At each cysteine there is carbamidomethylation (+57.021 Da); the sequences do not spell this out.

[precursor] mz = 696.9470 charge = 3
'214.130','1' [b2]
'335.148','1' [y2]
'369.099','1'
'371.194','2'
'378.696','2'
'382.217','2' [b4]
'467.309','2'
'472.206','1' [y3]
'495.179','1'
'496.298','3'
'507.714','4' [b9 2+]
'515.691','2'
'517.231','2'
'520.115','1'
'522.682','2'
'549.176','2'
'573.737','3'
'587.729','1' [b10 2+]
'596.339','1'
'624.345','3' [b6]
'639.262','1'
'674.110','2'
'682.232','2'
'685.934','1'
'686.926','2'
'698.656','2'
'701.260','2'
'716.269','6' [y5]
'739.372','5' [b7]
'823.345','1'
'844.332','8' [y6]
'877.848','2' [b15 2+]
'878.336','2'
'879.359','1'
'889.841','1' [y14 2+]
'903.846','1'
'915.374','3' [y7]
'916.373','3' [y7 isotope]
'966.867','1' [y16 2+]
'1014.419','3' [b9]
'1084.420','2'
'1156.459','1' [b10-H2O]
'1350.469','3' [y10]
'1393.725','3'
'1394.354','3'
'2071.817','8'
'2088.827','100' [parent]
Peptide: RGPALEDCDCAQDEHCR, 0.99
Modified residues: only the fixed ones | Theoretical neutral mass: 2087.8208 Da | Precursor error: -0.8 ppm | Share of listed intensity explained: 73% | Backbone bonds with an ion: 12 of 16 | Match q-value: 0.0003 | Organism: Mus musculus | Precursor neutral mass: 2087.819 Da | Residues the ladder does not order: L5-E6, C8-D9, D13-E14, C16-R17

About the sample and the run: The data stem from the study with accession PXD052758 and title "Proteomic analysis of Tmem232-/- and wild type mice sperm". Sample from Mus musculus. Experimental condition: material: sperm from caudal epididymis; time: 8 weeks old; multiplexed genotypes: Tmem232 knockout and wild type. Digestion was done with trypsin. The data come from timsTOF Pro. The software merged each recognised isotope cluster into one peak at charge 1.